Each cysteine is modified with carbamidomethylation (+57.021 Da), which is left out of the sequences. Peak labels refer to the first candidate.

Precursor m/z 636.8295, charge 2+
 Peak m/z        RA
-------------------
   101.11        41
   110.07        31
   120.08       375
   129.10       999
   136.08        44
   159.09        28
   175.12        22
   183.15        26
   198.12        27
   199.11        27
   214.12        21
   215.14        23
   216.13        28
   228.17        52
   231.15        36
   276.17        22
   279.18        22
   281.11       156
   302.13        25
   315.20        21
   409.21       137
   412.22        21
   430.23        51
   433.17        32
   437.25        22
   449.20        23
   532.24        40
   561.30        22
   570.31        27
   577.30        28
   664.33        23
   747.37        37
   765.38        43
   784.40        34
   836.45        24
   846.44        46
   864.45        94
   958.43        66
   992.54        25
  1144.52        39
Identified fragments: 101.11 a1 | 120.08 Imm-F | 198.12 b2-H2O | 199.11 b2-NH3 | 216.13 b2 | 228.17 internal VK | 276.17 internal KF | 281.11 y2 | 302.13 internal SVD | 315.20 b3 | 409.21 y3 | 412.22 b4-H2O | 430.23 b4 | 449.20 internal SVDF | 561.30 b10-H2O++ | 570.31 b10++ | 577.30 b5 | 664.33 b6 | 747.37 b7-H2O | 765.38 b7 | 836.45 a8 | 846.44 b8-H2O | 864.45 b8 | 992.54 b9
Sequences that fit:
1. KSVDFSTVKFD (confident, 99%)
Modifications: none | Theoretical neutral mass: 1271.6398 Da | Matched intensity: 48% | Bonds covered: 9 of 10 | Residues whose order the peaks leave open: K1-S2

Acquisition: The sample material stems from Macrostomum lignano. Experimental condition: strain: DV1; material: tail tissue; extract: deglycosylated. The sample was digested using Lys-N. The spectra come from Q Exactive, and fragmentation was by HCD.